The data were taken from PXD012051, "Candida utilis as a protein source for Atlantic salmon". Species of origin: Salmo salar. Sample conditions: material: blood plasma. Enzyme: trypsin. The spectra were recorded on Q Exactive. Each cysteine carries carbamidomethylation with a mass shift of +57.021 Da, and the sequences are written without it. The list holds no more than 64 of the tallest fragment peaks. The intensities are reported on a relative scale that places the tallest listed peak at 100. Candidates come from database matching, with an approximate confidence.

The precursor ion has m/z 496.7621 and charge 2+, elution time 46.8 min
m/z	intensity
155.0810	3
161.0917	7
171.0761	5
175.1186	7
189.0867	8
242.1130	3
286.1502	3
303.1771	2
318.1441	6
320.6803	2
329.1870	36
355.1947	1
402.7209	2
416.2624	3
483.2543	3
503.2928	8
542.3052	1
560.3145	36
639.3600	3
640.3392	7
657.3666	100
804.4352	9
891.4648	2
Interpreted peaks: internal PG = 155.0810, a2+ = 161.0917, b2-H2O+ = 171.0761, y1+ = 175.1186, b2+ = 189.0867, internal PGS = 242.1130, y2-NH3+ = 286.1502, y2+ = 303.1771, b3-H2O+ = 318.1441, y6++ = 329.1870, internal PGSL = 355.1947, y7++ = 402.7209, y3+ = 416.2624, internal PGSLQ = 483.2543, y4+ = 503.2928, y5-H2O+ = 542.3052, y5+ = 560.3145, y6-H2O+ = 639.3600, y6-NH3+ = 640.3392, y6+ = 657.3666, y7+ = 804.4352, y8+ = 891.4648
Leading candidate: TSFPGSLQR (99%)
Formula: C43H69N13O14; Calculated monoisotopic mass: 991.5087 Da; Error: +1.0 ppm; Matched intensity: 99%; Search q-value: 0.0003